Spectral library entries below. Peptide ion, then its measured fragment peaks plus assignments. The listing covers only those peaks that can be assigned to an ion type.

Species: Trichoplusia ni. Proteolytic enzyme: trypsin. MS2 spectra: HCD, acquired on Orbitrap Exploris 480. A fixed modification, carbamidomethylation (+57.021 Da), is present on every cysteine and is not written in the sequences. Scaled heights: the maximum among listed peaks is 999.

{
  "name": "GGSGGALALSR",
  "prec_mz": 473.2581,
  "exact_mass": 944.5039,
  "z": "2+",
  "peakList": [[127.051,55,"internal GS-H2O"],[145.062,124,"internal GS"],[157.135,46,"internal AL-CO"],[158.094,38,"y1-NH3"],[174.089,90,"a3"],[175.120,173,"y1"],[184.073,265,"b3-H2O"],[185.130,40,"internal AL"],[186.089,62,"internal GGA"],[202.083,260,"b3"],[241.094,160,"b4-H2O"],[242.152,24,"internal GAL"],[245.126,172,"y2-NH3"],[256.168,27,"internal ALA"],[259.107,40,"b4"],[262.154,189,"y2"],[271.178,34,"y5-H2O^2+"],[273.121,83,"internal SGGA"],[280.184,52,"y5^2+"],[298.116,103,"b5-H2O"],[313.189,27,"internal GALA"],[316.128,48,"b5"],[358.211,72,"y3-NH3"],[359.172,34,"a6"],[369.154,195,"b6-H2O"],[375.237,344,"y3"],[387.163,35,"b6"],[407.235,112,"y9-H2O^2+"],[429.249,36,"y4-NH3"],[435.745,88,"y10-H2O^2+"],[446.274,950,"y4"],[482.240,42,"b7-H2O"],[541.352,23,"y5-H2O"],[542.335,36,"y5-NH3"],[553.276,28,"b8-H2O"],[559.359,999,"y5"],[630.397,520,"y6"],[687.419,633,"y7"],[744.441,724,"y8"],[813.470,35,"y9-H2O"],[831.469,120,"y9"]]
}
Estimated confidence: very high

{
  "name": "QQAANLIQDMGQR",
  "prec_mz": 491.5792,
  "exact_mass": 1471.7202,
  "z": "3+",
  "peakList": [[175.120,337,"y1"],[239.116,61,"b2-H2O"],[240.100,89,"b2-NH3"],[257.127,147,"b2"],[311.138,195,"b3-NH3"],[343.175,75,"y3-NH3"],[358.664,123,"y6-H2O^2+"],[360.201,269,"y3"],[370.212,101,"internal AANL"],[382.175,102,"b4-NH3"],[495.235,172,"b5-H2O"],[496.219,76,"b5-NH3"],[513.244,330,"b5"],[598.337,64,"a6"],[606.273,417,"y5"],[608.320,137,"b6-H2O"],[609.303,456,"b6-NH3"],[626.331,199,"b6"],[716.320,101,"y6-H2O"],[717.306,251,"y6-NH3"],[734.331,999,"y6"],[739.418,53,"b7"],[847.417,101,"y7"]]
}
Estimated confidence: very high